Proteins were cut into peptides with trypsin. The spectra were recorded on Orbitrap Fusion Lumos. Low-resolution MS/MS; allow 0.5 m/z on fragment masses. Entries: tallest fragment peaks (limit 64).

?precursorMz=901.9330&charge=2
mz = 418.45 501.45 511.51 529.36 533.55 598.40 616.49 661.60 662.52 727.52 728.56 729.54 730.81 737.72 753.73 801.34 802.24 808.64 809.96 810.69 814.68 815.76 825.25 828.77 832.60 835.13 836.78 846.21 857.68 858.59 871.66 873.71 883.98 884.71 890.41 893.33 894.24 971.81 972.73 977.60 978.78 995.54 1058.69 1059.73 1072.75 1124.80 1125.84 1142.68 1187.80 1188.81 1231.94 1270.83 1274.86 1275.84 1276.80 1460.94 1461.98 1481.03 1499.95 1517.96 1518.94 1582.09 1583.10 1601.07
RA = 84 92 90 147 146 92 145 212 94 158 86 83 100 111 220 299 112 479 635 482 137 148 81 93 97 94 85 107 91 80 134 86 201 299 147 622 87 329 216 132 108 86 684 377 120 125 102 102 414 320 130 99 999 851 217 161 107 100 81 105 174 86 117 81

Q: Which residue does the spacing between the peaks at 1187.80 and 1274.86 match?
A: The interval measures 87.06 and matches serine (S), residue mass 87.03.

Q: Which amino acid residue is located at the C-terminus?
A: K (lysine).

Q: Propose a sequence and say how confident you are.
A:
- LATGWSESYFQDLTGK (0.99)

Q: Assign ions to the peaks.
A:
y4	418.45
y5 +D	533.55
y6 +Q	661.60
y7 +F	808.64
y8 +Y	971.81
y9 +S	1058.69
y10 +E	1187.80
y11 +S	1274.86
y12 +W	1460.94
y13 +G	1517.96
y14^2 +T	809.96
b5	529.36
b6 +S	616.49
b8 +ES	832.60
b9 +Y	995.54
b10 +F	1142.68
b11 +Q	1270.83
y13-18	1499.95
b5-18	511.51
b7-18	727.52
b8-18	814.68
b9-18	977.60
b10-18	1124.80
a5	501.45
precursor-18^2	893.33
y6 iso1	662.52
b7-18 iso1	728.56
y8 iso1	972.73
y9 iso1	1059.73
b10-18 iso1	1125.84
y10 iso1	1188.81
y11 iso1	1275.84
y12 iso1	1461.98

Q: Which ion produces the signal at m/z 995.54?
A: The signal at m/z 995.54 corresponds to b9, namely the first 9 residues (LATGWSESY), charge 1+.

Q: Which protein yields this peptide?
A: Uncharacterized protein (SELMODRAFT_100588, D8RS64), residues 194 to 209; it is shared, with other genes numbering 2.

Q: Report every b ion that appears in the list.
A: b5, b6, b8, b9, b10 and b11.

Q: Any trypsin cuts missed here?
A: Zero missed sites.